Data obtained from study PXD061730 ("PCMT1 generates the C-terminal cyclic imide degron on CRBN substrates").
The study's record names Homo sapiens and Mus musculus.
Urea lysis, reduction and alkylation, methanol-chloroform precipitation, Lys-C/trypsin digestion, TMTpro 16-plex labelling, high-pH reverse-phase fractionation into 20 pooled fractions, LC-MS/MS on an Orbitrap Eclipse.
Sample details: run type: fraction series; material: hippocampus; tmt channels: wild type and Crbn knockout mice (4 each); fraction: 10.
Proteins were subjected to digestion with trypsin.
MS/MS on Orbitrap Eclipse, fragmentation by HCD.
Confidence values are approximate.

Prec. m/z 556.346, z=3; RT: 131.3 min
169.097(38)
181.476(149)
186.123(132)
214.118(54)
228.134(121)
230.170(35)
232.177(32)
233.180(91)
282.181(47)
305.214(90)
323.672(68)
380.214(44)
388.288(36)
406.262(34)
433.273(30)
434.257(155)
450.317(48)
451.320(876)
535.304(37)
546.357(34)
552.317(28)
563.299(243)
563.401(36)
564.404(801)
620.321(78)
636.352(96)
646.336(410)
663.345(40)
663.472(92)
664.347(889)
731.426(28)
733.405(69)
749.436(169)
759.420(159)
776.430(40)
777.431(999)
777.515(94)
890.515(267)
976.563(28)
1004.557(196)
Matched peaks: 186.123 internal NV-CO, 214.118 internal NV, 228.134 internal LN, 305.214 whole tag, 406.262 a1, 434.257 b1, 451.320 y1, 535.304 a2, 563.299 b2, 564.404 y2, 636.352 a3, 646.336 b3-H2O, 663.472 y3, 664.347 b3, 749.436 a4, 759.420 b4-H2O, 777.431 b4, 777.515 y4, 890.515 b5, 976.563 a6, 1004.557 b6
Candidates, best first:
1. (tmtpro)-EETLLNVIK(tmtpro) [99%]
Mods: a TMTpro tag on the N-terminus and a TMTpro tag on K9
Elemental formula: C63[13C]14H133N13[15N]4O22
Calculated mass: 1666.0162 Da
Matched intensity: 86%
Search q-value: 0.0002
Measured neutral mass: 1666.016 Da
Order not fixed by the main ion series: none